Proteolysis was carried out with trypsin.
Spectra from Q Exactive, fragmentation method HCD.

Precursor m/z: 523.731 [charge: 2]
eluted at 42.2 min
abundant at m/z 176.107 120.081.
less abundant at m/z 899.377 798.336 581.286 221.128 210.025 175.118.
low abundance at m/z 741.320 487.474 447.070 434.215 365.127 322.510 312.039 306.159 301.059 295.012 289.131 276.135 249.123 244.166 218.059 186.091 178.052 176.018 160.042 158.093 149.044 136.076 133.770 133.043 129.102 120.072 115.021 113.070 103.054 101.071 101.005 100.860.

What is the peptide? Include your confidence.
FTGC(cam)FQMR, 99%

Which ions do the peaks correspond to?
101.071 -> immonium Q, 120.081 -> immonium F, 133.043 -> immonium C(cam), 158.093 -> y1-NH3, 175.118 -> y1, 218.059 -> internal GC(cam), 221.128 -> a2, 249.123 -> b2, 276.135 -> internal FQ, 289.131 -> y2-NH3, 306.159 -> y2, 365.127 -> internal GC(cam)F, 434.215 -> y3, 581.286 -> y4, 741.320 -> y5, 798.336 -> y6, 899.377 -> y7

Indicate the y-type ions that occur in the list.
y1, y2, y3, y4, y5, y6 and y7.

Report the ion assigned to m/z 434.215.
Assignment for m/z 434.215: y3, i.e. the last 3 residues (QMR), charge 1+.

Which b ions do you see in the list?
b2.

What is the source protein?
Sodium-dependent phosphate transport protein 2B (SLC34A2, O95436), residues 610 to 617.